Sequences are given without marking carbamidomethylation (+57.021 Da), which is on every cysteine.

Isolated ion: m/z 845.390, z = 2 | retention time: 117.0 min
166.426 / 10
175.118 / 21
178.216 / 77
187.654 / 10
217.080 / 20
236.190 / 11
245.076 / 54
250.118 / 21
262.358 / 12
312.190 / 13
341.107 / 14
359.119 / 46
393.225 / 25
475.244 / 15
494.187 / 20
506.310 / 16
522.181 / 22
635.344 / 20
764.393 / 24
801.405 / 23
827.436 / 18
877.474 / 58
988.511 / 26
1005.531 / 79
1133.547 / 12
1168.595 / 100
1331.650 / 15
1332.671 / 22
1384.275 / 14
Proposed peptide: DENYYQLEELAFR
Conf.: very strong
Modified residues: none
Explained intensity: 68%
Backbone bonds with an ion: 10 of 12
Protein match: Microtubule-actin cross-linking factor 1, isoforms 1/2/3/4/5 (MACF1, Q9UPN3)
Neutral mass: 1688.765 Da
Fragment annotation:
166.426 / 10 (unknown)
175.118 / 21 (y1)
178.216 / 77 (unknown)
187.654 / 10 (unknown)
217.080 / 20 (a2)
236.190 / 11 (unknown)
245.076 / 54 (b2)
250.118 / 21 (unknown)
262.358 / 12 (unknown)
312.190 / 13 (unknown)
341.107 / 14 (b3-H2O)
359.119 / 46 (b3)
393.225 / 25 (y3)
475.244 / 15 (unknown)
494.187 / 20 (a4)
506.310 / 16 (y4)
522.181 / 22 (b4)
635.344 / 20 (y5)
764.393 / 24 (y6)
801.405 / 23 (unknown)
827.436 / 18 (unknown)
877.474 / 58 (y7)
988.511 / 26 (y8-NH3)
1005.531 / 79 (y8)
1133.547 / 12 (unknown)
1168.595 / 100 (y9)
1331.650 / 15 (y10)
1332.671 / 22 (unknown)
1384.275 / 14 (unknown)

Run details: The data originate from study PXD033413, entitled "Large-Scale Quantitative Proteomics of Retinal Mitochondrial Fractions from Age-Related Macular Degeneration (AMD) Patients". The origin of the sample is Homo sapiens. Recorded for this sample: material: retinal pigment epithelium, organelle-enriched fraction; clinical group: early AMD (Minnesota Grading System stage 2). Enzyme: trypsin. Tandem mass spectra were obtained on Orbitrap Fusion Lumos.